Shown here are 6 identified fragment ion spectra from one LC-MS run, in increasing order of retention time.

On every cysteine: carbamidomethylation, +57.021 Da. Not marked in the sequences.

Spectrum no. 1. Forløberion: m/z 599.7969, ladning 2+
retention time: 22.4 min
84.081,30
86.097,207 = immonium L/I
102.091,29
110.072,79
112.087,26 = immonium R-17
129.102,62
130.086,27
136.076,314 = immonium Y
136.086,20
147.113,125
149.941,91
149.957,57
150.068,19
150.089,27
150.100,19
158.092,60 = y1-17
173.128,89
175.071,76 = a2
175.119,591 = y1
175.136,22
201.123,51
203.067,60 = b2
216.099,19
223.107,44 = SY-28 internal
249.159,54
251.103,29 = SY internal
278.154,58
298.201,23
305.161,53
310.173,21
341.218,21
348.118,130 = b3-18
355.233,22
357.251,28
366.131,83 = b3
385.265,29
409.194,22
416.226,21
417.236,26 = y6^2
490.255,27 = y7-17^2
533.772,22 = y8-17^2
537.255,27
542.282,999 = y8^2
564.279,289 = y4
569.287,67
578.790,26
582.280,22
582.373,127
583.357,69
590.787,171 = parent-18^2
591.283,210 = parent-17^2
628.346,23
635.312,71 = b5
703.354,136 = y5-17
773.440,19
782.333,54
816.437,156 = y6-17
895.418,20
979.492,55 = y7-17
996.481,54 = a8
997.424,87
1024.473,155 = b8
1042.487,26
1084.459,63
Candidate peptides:
1. DSYLRPYER [0.98]

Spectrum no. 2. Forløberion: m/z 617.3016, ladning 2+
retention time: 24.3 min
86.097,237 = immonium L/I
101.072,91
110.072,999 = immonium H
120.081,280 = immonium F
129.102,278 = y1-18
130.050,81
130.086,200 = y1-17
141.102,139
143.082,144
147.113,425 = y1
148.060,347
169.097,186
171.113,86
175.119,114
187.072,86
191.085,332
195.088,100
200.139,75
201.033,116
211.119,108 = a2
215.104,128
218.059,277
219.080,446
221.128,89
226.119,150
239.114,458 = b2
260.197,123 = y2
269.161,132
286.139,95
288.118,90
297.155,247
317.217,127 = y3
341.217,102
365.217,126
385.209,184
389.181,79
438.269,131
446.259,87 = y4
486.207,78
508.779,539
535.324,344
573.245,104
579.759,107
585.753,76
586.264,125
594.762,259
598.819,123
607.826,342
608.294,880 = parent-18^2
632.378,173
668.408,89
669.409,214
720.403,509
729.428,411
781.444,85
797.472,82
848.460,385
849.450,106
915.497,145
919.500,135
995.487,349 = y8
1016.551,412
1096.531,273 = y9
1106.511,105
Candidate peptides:
1. HTFLCEEGIK [0.99]

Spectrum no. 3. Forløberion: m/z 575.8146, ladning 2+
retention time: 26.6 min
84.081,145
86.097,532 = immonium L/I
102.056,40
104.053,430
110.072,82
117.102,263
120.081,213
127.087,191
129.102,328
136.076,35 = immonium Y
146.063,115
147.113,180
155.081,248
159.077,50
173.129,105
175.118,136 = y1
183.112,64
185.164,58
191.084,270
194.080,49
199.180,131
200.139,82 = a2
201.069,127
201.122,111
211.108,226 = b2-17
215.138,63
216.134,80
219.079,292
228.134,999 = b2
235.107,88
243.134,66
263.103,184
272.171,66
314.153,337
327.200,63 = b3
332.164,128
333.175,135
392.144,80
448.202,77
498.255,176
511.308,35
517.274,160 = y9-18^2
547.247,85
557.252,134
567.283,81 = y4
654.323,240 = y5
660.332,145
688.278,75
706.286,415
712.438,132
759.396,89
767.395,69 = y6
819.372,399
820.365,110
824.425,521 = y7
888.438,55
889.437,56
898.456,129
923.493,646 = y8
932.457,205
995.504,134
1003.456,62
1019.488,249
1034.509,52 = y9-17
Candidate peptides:
1. VQVGLSYTQR [0.99]
Probable second peptide in the scan: MSLIEEDGEK, 2+, precursor 575.77. Ions: y1 = 147.113 | b2 = 219.079 | b3 = 332.164 | y3 = 333.175 | y4 = 448.202 | y6 = 706.286 | y7 = 819.372 | y8 = 932.457 | y9 = 1019.488

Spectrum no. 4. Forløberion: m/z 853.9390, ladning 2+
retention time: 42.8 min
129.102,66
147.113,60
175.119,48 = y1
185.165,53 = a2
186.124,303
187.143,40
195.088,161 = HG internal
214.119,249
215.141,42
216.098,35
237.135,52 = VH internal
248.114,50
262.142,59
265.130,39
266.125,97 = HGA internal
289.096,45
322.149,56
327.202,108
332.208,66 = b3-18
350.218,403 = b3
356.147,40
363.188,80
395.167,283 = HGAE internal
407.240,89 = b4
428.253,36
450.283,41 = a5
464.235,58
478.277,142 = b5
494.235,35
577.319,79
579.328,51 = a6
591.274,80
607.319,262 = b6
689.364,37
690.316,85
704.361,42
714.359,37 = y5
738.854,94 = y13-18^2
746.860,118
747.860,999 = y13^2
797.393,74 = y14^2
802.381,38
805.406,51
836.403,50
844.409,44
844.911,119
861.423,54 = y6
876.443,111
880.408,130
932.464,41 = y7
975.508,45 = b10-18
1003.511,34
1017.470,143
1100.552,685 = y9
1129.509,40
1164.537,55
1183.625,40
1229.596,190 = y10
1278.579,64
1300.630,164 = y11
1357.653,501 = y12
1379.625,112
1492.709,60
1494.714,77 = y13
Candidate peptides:
1. IVHGAEPAAFTQYFR [0.99]
Probable second peptide in the scan: TLSKPVTTPEEICQVATISANGDK, 3+, precursor 853.77. Ions: y1 = 147.113 | b2 = 215.141 | y2 = 262.142 | y6 = 591.274 | y7 = 704.361 | y8 = 805.406 | y9 = 876.443 | b11 = 1183.625

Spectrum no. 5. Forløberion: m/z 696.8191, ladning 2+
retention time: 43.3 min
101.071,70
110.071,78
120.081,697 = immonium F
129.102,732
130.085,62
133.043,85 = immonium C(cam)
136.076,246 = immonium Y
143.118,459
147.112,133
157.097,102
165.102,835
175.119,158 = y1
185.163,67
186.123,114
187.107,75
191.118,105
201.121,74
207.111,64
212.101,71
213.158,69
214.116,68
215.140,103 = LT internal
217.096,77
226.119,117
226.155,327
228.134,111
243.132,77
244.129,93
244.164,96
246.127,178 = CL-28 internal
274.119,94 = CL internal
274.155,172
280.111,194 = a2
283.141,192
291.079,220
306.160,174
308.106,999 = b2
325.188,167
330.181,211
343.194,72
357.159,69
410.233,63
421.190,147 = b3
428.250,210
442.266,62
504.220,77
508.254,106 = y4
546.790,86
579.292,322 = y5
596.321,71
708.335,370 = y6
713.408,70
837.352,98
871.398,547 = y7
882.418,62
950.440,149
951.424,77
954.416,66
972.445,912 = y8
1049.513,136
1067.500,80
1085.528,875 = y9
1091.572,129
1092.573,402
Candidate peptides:
1. FCLTYEATMTR [0.99]

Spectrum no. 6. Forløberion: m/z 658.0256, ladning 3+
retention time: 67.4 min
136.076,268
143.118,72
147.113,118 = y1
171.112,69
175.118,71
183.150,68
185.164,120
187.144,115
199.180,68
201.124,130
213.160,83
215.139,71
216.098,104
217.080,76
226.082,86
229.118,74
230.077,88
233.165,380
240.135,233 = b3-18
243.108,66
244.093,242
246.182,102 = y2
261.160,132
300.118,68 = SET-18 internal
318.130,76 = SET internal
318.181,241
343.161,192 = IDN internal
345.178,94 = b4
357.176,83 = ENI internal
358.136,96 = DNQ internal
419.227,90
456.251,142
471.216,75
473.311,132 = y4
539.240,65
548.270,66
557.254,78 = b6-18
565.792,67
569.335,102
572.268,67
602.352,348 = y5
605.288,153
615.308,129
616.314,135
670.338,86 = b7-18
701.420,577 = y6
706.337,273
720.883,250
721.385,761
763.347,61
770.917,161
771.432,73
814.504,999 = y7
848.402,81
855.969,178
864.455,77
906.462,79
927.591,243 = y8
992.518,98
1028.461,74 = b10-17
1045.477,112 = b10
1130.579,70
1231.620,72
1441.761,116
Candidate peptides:
1. GSLSETIDNQILVENIVK [0.90]

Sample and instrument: The origin of the sample is Psylliodes chrysocephalus. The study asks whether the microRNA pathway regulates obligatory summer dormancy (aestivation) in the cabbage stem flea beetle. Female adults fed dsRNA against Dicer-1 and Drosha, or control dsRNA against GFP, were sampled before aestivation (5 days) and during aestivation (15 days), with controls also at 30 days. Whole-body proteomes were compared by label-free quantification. Experimental condition: material: whole body, adult females (pool of 4). Protein cleavage by trypsin. The peptide ions were fragmented by HCD; the mass spectrometer was Q Exactive.